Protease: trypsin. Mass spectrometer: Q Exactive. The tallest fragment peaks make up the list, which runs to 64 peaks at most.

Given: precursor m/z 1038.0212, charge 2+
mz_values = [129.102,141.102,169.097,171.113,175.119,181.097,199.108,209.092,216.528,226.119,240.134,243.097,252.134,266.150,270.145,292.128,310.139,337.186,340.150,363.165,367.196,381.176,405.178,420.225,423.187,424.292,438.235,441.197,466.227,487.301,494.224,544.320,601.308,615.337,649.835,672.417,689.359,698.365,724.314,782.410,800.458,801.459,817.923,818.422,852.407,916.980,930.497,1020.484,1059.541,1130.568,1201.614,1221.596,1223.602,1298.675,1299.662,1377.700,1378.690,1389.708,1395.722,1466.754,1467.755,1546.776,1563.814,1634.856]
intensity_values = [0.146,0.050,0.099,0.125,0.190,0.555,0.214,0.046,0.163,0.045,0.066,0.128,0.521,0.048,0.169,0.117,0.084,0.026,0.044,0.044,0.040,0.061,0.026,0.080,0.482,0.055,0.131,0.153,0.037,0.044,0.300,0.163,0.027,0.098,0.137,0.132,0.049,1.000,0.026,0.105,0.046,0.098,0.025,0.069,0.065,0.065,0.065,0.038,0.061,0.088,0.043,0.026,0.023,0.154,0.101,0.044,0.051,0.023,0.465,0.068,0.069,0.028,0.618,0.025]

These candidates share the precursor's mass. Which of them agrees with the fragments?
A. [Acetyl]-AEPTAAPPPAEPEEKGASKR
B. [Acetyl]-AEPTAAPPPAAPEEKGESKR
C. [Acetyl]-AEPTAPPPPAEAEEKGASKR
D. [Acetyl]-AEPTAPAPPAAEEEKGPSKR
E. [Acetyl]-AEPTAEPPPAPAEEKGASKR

Pick D, [Acetyl]-AEPTAPAPPAAEEEKGPSKR.

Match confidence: firm
Annotation:
y13^2	698.365
y15	1563.814
int PT-18	181.097
int PTA-18	252.134
b4-18	423.187
y13	1395.722
b5-18	494.224
int PT	199.108
y1	175.119
int PTA	270.145
y5	544.320
y12	1298.675
b4	441.197
y12^2	649.835
y6	672.417
int PTAPA	438.235
b2	243.097
int PT-28	171.113
y15^2	782.410
int AP	169.097
y7	801.459
y10	1130.568
y14 M+1	1467.755
y14	1466.754
int APA	240.134
y8	930.497
y18^2	916.980
y9	1059.541
y13-17	1378.690
int AP-28	141.102
y13-18^2	689.359
int PAP	266.150
y13-18	1377.700
b3	340.150
y4	487.301
y11	1201.614
int PTAP	367.196
int PPAAE	466.227
y15-17	1546.776
y11^2	601.308
int APAP	337.186
y16^2	817.923
y16	1634.856